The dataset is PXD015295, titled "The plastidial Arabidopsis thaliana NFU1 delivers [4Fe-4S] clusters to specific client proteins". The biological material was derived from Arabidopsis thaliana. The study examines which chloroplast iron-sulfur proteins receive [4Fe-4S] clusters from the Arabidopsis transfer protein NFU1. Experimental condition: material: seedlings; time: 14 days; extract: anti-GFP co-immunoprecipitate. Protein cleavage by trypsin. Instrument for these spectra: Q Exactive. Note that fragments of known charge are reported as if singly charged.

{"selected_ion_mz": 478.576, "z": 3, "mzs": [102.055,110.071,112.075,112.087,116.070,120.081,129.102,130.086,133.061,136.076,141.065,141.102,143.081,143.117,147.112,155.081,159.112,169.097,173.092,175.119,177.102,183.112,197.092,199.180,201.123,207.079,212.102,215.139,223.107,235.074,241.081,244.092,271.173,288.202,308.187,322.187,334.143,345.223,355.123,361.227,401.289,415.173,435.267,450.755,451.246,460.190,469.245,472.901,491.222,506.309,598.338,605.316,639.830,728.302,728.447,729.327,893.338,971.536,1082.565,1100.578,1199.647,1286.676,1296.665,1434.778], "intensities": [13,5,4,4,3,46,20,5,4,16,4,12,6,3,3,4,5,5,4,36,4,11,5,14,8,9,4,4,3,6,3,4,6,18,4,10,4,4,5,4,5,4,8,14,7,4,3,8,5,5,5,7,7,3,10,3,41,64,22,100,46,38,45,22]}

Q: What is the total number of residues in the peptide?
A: The peptide has 12 residues.

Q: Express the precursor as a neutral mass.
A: The expression (m/z − 1.00728) × 3 evaluates to 1432.706 Da.

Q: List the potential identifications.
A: M[+15.9949]SVEAD[+57.0215]INGLRR
Estimated confidence: very likely, 90%

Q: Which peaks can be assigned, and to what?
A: 102.055 imm(E), 112.087 imm(R-NH3), 175.119 y(1), 207.079 a(2), 235.074 b(2), 244.092 internal AD[+57.0215], 308.187 y(5) 2+, 334.143 b(3), 450.755 y(7) 2+, 472.901 parent-NH3 3+, 598.338 y(5)-NH3, 728.447 y(6), 971.536 y(8), 1082.565 y(9)-H2O, 1100.578 y(9), 1199.647 y(10), 1286.676 y(11)

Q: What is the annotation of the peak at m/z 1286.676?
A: You are looking at y(11) at m/z 1286.676, which corresponds to the last 11 residues (SVEADINGLRR), charge 1+.

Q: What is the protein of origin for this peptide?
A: Keratin, type I cytoskeletal 14 (KRT14, P02533, Homo sapiens), residues 212 to 223.

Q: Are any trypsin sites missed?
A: 1 altogether: after R11.

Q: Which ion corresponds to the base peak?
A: The peak at m/z 1100.578 is the ion y(9), which here means the last 9 residues (EADINGLRR), charge 1+.